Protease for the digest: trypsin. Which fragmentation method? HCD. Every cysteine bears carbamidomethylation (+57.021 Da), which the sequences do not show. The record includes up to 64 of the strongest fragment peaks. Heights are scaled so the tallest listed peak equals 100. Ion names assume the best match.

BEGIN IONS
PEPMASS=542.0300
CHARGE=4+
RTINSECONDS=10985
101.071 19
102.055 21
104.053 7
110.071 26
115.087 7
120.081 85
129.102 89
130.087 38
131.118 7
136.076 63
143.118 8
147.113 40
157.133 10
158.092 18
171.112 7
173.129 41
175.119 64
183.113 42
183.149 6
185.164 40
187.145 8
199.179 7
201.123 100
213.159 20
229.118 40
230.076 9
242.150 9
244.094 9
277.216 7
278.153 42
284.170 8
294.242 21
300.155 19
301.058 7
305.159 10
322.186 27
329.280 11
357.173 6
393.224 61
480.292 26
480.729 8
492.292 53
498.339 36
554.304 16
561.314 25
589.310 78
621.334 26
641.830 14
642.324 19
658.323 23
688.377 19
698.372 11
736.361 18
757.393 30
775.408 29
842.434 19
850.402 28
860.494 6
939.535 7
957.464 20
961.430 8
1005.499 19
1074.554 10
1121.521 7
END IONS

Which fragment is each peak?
{"120.081": "immonium F", "589.310": "b5", "175.119": "y1", "393.224": "y3", "492.292": "y4", "757.393": "b7-H2O", "775.408": "b7", "850.402": "y7", "322.186": "y2", "621.334": "y5", "561.314": "a5", "102.055": "immonium E", "300.155": "internal LAD", "688.377": "b6", "101.071": "immonium Q", "158.092": "y1-NH3", "736.361": "y6", "305.159": "y2-NH3", "1074.554": "b10", "480.729": "y8-H2O 2+", "961.430": "y8-NH3", "357.173": "internal DLQ"}

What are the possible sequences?
GRVFEVSLADLQNDEVAFR
Match probability: 0.99
Other contenders: nothing close

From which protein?
Small ribosomal subunit protein eS1 (RPS3A, P61247), residues 64 to 82.